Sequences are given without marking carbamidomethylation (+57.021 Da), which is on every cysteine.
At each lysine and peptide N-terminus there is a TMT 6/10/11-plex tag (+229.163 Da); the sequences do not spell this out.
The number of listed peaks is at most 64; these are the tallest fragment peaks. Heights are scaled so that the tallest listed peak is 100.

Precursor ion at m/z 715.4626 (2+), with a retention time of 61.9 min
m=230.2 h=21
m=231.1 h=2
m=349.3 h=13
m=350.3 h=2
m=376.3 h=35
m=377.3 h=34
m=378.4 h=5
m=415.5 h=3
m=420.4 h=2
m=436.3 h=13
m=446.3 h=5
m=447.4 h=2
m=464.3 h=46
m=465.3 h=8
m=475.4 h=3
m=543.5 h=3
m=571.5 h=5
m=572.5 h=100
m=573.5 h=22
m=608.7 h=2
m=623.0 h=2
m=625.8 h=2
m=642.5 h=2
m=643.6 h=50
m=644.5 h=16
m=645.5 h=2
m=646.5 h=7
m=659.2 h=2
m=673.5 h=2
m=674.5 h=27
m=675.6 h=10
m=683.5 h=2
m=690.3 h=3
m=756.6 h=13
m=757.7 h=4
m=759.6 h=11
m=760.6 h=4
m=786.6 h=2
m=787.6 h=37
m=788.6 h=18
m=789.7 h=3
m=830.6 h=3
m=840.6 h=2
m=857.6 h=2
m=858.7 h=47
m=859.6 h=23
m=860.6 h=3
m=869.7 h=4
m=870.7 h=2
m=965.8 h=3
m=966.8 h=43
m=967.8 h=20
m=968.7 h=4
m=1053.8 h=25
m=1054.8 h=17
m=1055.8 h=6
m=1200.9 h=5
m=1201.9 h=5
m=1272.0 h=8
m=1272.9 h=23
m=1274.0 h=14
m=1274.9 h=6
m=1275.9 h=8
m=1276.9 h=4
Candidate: FSPLLAPVK
Estimated confidence: 0.99
Molecular formula: C64[13C]8H118N12[15N]2O15; Calculated mass: 1428.9110 Da; Explained intensity: 77%; Bond coverage: 8 of 8; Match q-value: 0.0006; Neutral mass: 1428.911 Da; Residues whose order the peaks leave open: none
Annotated peaks:
349.3,a(1)
376.3,y(1)
436.3,a(2)
446.3,b(2)-H2O
447.4,b(2)-H2O isotope
464.3,b(2)
465.3,b(2) isotope
475.4,y(2)
543.5,b(3)-H2O
572.5,y(3)
573.5,y(3) isotope
643.6,y(4)
644.5,y(4) isotope
646.5,a(4)
674.5,b(4)
675.6,b(4) isotope
756.6,y(5)
757.7,y(5) isotope
759.6,a(5)
787.6,b(5)
788.6,b(5) isotope
830.6,a(6)
840.6,b(6)-H2O
858.7,b(6)
859.6,b(6) isotope
869.7,y(6)
870.7,y(6) isotope
966.8,y(7)
967.8,y(7) isotope
1053.8,y(8)
1054.8,b(8)
1055.8,b(8) isotope

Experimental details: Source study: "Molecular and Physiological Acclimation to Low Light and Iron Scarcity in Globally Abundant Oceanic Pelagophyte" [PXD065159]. Sample source (organism): Pelagomonas calceolata. Sample details: strain: CCMP1756; material: cells; medium: Aquil synthetic seawater; mixed conditions: iron replete, deplete and resupply at high and low light, day and night, plus pooled reference; fraction: 4. The digesting enzyme was trypsin. The peptide ions were fragmented by CID; the mass spectrometer was LTQ Orbitrap Velos. Fragment masses are of low resolution, good to about 0.5 m/z.